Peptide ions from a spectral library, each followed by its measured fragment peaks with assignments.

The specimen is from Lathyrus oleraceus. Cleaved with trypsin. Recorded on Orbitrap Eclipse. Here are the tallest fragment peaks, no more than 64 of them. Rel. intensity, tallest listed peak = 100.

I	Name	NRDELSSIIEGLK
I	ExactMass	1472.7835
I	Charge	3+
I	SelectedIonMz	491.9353
m/z                  RelativeIntensity    Annotation
102.055              2.3                  Imm-E
103.054              2.4
120.081              100.0
129.102              11.1                 y1-H2O
130.086              5.9                  y1-NH3
132.080              2.7
147.113              9.7                  y1
159.092              5.4
173.128              4.8
177.102              12.7
181.523              1.8
187.071              3.5
201.087              2.1
205.097              16.0
215.139              2.1
219.149              2.3
221.092              3.4
258.109              5.5
276.170              2.0
286.155              2.5
294.182              18.2
300.156              6.1                  int. IEG
306.156              2.8
317.219              7.8                  y3
334.143              6.8
357.183              5.1
358.172              2.3                  b6^2
385.246              2.2
386.179              2.7                  b3
405.178              4.5
413.238              1.8                  int. IIEG
426.223              2.2
428.250              3.3                  y4-H2O
446.261              11.7                 y4
476.254              2.2
480.261              24.5
486.235              2.5
487.225              5.2                  a4
504.251              1.9
515.222              33.5                 b4
543.257              3.9
559.345              27.3                 y5
579.329              9.5
600.310              2.8                  a5
604.329              4.2
628.305              15.0                 b5
650.366              21.0
662.330              2.0
672.429              9.9                  y6
690.325              3.9
697.326              5.8                  b6-H2O
715.338              5.0                  b6
759.460              11.5                 y7
761.399              3.2
774.371              2.9                  a7
779.407              19.8
784.358              9.7                  b7-H2O
802.368              10.0                 b7
810.469              2.8
818.418              4.8
836.429              63.1
846.491              7.5                  y8
887.455              2.1                  a8
915.447              2.8                  b8
//
Chance of being right: 99%

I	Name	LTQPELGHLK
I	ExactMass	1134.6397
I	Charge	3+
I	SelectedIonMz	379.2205
m/z                  RelativeIntensity    Annotation
84.044               35.9                 Imm-E-H2O
84.080               22.9                 Imm-K-NH3
86.096               84.6                 Imm-L/I
101.070              19.6                 Imm-Q
102.054              16.1                 Imm-E
110.071              37.3                 Imm-H
119.081              50.6
120.080              35.2
125.107              9.4
129.065              14.1
129.102              36.8                 y1-H2O
130.086              26.6                 y1-NH3
136.075              7.9
142.122              34.2
147.112              32.5                 y1
152.106              19.0
167.092              10.6                 int. GH-CO
181.097              17.0
187.144              37.4                 a2
195.075              18.8
195.088              19.8                 int. GH
197.128              23.8                 b2-H2O
199.107              25.3                 int. PE-CO
208.108              10.2
209.092              19.4                 int. PE-H2O
212.103              10.8                 int. TQ-H2O
215.139              15.4                 b2
223.155              9.1                  int. HL-CO
227.102              21.2                 int. PE
230.113              34.7                 int. TQ
233.164              8.3
251.150              18.2                 int. HL
260.196              32.7                 y2
308.171              65.4                 int. LGH
308.663              9.4
322.661              12.1
325.187              16.7                 b3-H2O
330.641              31.3
338.135              17.1
391.208              12.5
393.261              8.1
397.237              30.3
419.243              10.8
421.256              11.3                 int. LGHL
437.215              11.7                 int. ELGH
452.256              24.0                 y8-H2O^2
452.749              9.1                  y8-NH3^2
454.277              61.4                 y4
496.259              10.2
506.272              24.0
507.257              13.2
534.267              42.3                 int. PELGH
550.299              12.2
567.361              60.6                 y5
616.319              12.0
619.357              20.0
643.328              13.7
644.325              62.8
647.351              28.7                 int. PELGHL
678.393              23.2                 y6-H2O
696.404              41.1                 y6
757.424              11.1
775.435              8.9
793.456              100.0                y7
//
Chance of being right: 99%